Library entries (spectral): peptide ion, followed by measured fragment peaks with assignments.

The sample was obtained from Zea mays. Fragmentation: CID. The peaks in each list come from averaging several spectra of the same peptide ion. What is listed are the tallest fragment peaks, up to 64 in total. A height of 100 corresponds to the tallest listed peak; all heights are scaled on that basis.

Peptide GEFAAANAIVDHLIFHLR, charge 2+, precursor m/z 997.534
315.121;29.3
325.139;26.2
329.157;27.4
334.135;71.9 (b3)
335.131;44.5
396.209;27.4
408.226;25.9 (y3-NH3)
431.194;24.6
461.786;23.6
512.268;38.5
547.253;46.7 (b6)
550.210;20.8
555.210;41.0
558.259;30.3
561.301;27.8
572.315;41.6 (y4)
590.249;49.8 (b12-NH3++)
608.310;29.0
627.222;29.3
631.865;41.6 (y10++)
644.255;71.3 (b7-NH3)
661.278;43.5 (b7)
663.270;52.0
698.274;33.1
724.394;36.3 (y12++)
724.906;85.4
732.311;29.0 (b8)
733.340;45.4
761.384;24.3
762.321;21.4
763.471;33.4
795.928;53.6
798.485;100.0 (y6)
802.421;45.1
828.374;27.1 (b9-NH3)
833.463;50.4
868.447;34.0
875.468;25.5
895.929;21.8
896.487;38.8
904.483;32.2 (y16++)
905.484;65.9
932.477;55.5
935.545;82.0 (y7)
946.479;49.2
980.485;33.4
983.956;35.3
989.519;46.7
990.003;44.8
999.611;24.0
1003.351;26.5
1020.495;32.5
1041.487;36.9 (b11-H2O)
1050.579;35.9 (y8)
1051.586;73.2
1062.564;30.3
1149.670;40.7 (y9)
1150.621;50.7
1151.644;21.8
1179.083;28.1
1329.704;35.0
1333.751;53.3 (y11)
1334.777;21.4
1447.799;21.8 (y12)
Est. probability: 99%